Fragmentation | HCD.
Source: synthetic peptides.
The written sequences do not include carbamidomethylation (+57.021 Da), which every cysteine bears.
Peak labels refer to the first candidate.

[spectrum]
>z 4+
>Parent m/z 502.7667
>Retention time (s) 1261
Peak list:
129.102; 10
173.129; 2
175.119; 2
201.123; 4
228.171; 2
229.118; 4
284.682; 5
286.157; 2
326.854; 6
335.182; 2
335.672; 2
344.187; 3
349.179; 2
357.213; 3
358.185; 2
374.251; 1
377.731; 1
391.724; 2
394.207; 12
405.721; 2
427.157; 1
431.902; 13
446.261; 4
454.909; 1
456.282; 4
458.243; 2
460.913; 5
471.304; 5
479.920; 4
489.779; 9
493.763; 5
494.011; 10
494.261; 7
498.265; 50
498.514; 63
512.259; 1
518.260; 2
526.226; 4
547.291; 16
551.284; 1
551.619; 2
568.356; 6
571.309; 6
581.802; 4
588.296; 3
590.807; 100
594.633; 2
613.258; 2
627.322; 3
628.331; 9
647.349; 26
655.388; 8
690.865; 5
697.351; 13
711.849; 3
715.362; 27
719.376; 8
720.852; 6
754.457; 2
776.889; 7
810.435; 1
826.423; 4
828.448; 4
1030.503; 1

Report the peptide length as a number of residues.
Length: 19 residues.

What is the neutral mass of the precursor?
2007.038 Da [(m/z − 1.00728) × 4].

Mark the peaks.
173.129 = internal-SL-CO; 175.119 = y1; 201.123 = internal-SL; 228.171 = b2; 229.118 = internal-VE; 284.682 = y5++; 286.157 = b5++; 326.854 = y9+++; 349.179 = b7-H2O++; 357.213 = b3; 358.185 = b7++; 374.251 = y3; 377.731 = y7++; 394.207 = y11+++; 405.721 = b8-H2O++; 427.157 = internal-SDSH; 431.902 = y12+++; 446.261 = y8++; 456.282 = b4; 458.243 = b9++; 460.913 = y13+++; 471.304 = y4; 479.920 = y14+++; 489.779 = y9++; 498.265 = precursor-H2O++++; 498.514 = precursor-NH3++++; 518.260 = y15+++; 547.291 = y10++; 551.284 = y16+++; 551.619 = y16+++ 13C; 568.356 = y5; 571.309 = b5; 581.802 = y11-H2O++; 590.807 = y11++; 627.322 = y18+++; 628.331 = b6; 647.349 = y12++; 655.388 = y6; 690.865 = y13++; 697.351 = b7-H2O; 711.849 = b14-H2O++; 715.362 = b7; 719.376 = y14++; 720.852 = b14++; 754.457 = y7; 776.889 = y15++; 810.435 = b8-H2O; 826.423 = y16++; 828.448 = b8; 1030.503 = b10

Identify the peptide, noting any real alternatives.
1) KVEVDGSLSDSHVSPPAKR	99%

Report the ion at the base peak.
m/z 590.807 is y11++: the last 11 residues (SDSHVSPPAKR), charge 2+.

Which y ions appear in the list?
y1, y3, y4, y5, y6, y7, y8, y9, y10, y11, y12, y13, y14, y15, y16 and y18.

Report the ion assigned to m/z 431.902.
m/z 431.902 is y12+++: the last 12 residues (LSDSHVSPPAKR), charge 3+.